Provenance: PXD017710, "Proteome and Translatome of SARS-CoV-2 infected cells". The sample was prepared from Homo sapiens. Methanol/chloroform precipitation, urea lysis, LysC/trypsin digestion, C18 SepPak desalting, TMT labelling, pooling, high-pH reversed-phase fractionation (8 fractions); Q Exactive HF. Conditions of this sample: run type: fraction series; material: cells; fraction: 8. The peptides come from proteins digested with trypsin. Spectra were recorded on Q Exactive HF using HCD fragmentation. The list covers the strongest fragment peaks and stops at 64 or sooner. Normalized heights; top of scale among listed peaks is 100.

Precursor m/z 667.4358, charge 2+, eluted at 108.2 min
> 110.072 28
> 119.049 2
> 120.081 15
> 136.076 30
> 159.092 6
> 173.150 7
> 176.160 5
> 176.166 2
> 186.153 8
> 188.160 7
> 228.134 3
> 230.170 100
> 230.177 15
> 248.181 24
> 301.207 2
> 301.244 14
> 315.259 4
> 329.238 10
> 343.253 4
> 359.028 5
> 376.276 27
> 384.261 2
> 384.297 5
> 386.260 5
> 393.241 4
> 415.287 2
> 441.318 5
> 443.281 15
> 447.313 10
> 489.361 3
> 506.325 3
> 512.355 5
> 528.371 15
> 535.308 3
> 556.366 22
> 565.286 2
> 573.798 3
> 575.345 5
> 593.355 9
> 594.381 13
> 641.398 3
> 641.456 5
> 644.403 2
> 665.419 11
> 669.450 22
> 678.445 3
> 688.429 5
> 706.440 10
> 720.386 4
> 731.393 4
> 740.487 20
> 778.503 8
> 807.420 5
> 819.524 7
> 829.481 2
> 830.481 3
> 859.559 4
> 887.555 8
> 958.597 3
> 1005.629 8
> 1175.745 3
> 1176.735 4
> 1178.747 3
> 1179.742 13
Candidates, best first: {"(tmt)-VGGLLAFAK(tmt)": "confident"}
Modifications: a TMT 6/10/11-plex tag on the N-terminus and a TMT 6/10/11-plex tag on K9
Theoretical neutral mass: 1332.8535 Da
Precursor error: +2.7 ppm
Matched intensity: 56%
Bond coverage: 8 of 8
Protein: DNA polymerase delta catalytic subunit (POLD1, P28340)
Protein positions: 999-1007
Protein's organism: Homo sapiens
Observed mass: 1332.857 Da
Matched peaks: 376.276 = y1, 447.313 = y2, 594.381 = y3, 665.419 = y4, 778.503 = y5, 1005.629 = y8, 329.238 = b1, 386.260 = b2, 443.281 = b3, 556.366 = b4, 669.450 = b5, 740.487 = b6, 887.555 = b7, 958.597 = b8, 301.244 = a1, 415.287 = a3, 528.371 = a4, 641.456 = a5, 859.559 = a7, 228.134 = int(GGL), 120.081 = immonium F, 230.170 = whole tag